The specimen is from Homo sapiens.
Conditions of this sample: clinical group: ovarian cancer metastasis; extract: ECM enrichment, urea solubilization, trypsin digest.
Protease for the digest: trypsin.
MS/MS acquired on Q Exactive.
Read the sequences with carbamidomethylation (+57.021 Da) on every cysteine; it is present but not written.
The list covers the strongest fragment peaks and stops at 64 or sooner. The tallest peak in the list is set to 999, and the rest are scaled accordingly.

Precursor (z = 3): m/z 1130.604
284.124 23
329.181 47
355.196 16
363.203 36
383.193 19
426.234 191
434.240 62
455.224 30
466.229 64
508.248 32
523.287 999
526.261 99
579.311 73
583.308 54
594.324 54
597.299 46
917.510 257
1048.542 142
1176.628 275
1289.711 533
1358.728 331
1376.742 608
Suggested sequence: LPPGVDPAAVTSALSPEGVLSIQAAPASAQAPPPAAA
Reliability: probable
Mods: none | Chemical formula: C151H245N39O49 | Theoretical neutral mass: 3388.7878 Da | Matched intensity: 98% | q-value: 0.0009 | From protein: Heat shock protein beta-6 (HSPB6, O14558) | Taxon: Homo sapiens | Order not shown by the fragments: L1-D6, P7-V10, T11-A13, P16-A25, P26-Q30, P34-A37
Marked peaks:
284.124 23 int. DPA
329.181 47 y4
355.196 16 ?
363.203 36 int. APPP
383.193 19 int. VDPA
426.234 191 y5
434.240 62 int. PPPAA
455.224 30 int. PASAQ
466.229 64 int. PPGVD
508.248 32 ?
523.287 999 y6
526.261 99 int. PASAQA
579.311 73 b6
583.308 54 int. PEGVLS
594.324 54 y7
597.299 46 ?
917.510 257 b10
1048.542 142 y12
1176.628 275 b13
1289.711 533 b14
1358.728 331 b15-H2O
1376.742 608 b15